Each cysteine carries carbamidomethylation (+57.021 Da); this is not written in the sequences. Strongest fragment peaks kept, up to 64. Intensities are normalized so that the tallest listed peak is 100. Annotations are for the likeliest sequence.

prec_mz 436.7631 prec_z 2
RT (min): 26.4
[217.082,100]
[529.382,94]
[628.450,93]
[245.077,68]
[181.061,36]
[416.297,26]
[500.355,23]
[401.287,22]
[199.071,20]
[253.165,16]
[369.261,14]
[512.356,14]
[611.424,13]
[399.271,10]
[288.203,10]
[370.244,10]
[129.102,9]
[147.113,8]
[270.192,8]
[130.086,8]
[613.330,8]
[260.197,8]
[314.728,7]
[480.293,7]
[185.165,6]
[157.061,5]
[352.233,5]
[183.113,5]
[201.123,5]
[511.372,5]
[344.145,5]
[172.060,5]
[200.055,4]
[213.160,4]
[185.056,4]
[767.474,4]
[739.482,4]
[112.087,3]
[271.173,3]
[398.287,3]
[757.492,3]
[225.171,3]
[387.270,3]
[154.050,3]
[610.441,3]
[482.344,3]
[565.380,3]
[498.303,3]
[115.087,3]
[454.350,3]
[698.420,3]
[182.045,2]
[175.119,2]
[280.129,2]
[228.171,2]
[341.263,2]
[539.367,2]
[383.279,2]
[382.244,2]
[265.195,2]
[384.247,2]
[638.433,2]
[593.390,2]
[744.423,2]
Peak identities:
147.11  y1
260.20  y2
416.30  y3
529.38  y4
265.20  y4 2+
628.45  y5
314.73  y5 2+
757.49  y6
245.08  b2
344.15  b3
613.33  b5
129.10  y1-H2O
130.09  y1-NH3
398.29  y3-H2O
399.27  y3-NH3
511.37  y4-H2O
512.36  y4-NH3
611.42  y5-NH3
739.48  y6-H2O
370.24  y6-H2O 2+
217.08  a2
185.17  internal VI-CO
213.16  internal VI
270.19  internal IR
369.26  internal VIR
383.28  internal IRL
482.34  internal VIRL
498.30  internal EVIR
112.09  imm R-NH3
Proposed peptides:
1. DEVIRLK (prob. 99%)
Modifications: none | Matched intensity: 71%

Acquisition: Recorded for this sample: run type: standard. Frag. method: HCD. Origin: chemical peptide synthesis.